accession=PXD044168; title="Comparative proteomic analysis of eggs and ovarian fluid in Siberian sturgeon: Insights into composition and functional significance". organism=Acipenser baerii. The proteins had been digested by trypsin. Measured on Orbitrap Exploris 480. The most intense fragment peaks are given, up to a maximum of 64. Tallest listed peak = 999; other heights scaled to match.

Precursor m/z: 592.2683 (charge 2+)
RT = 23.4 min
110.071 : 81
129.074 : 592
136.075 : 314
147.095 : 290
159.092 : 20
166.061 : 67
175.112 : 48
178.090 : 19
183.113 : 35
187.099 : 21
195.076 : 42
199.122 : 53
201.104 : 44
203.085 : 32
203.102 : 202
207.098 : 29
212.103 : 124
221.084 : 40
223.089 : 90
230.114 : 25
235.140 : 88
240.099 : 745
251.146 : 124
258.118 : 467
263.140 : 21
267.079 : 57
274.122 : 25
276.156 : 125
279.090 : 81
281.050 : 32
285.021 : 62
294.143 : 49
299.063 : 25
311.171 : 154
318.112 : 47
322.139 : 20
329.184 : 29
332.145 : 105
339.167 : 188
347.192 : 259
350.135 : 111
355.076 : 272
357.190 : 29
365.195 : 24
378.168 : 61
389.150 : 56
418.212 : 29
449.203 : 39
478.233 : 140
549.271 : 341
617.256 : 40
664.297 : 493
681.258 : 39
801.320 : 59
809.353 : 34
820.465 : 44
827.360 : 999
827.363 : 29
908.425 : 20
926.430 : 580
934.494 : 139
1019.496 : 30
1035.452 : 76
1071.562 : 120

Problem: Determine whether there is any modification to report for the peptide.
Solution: No reportable modification.

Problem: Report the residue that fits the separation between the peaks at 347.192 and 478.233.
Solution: Taking the difference yields 131.041, in agreement with methionine (M), residue mass 131.040.

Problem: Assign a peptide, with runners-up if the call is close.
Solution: EQVYDAMAEK
Probability: 99%

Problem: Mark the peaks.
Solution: 136.075 imm(Y), 203.085 internal AM, 230.114 a2, 240.099 b2-H2O, 263.140 internal VY, 274.122 internal AMA, 276.156 y2, 318.112 internal DAM, 329.184 a3, 339.167 b3-H2O, 347.192 y3, 350.135 internal YDA, 378.168 internal VYD, 389.150 internal DAMA, 449.203 internal VYDA, 478.233 y4, 549.271 y5, 617.256 b5-H2O, 664.297 y6, 809.353 y7-H2O, 827.360 y7, 908.425 y8-H2O, 926.430 y8

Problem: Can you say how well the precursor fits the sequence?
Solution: The calculated m/z equals 592.2686; accordingly, the error equals -0.5 ppm.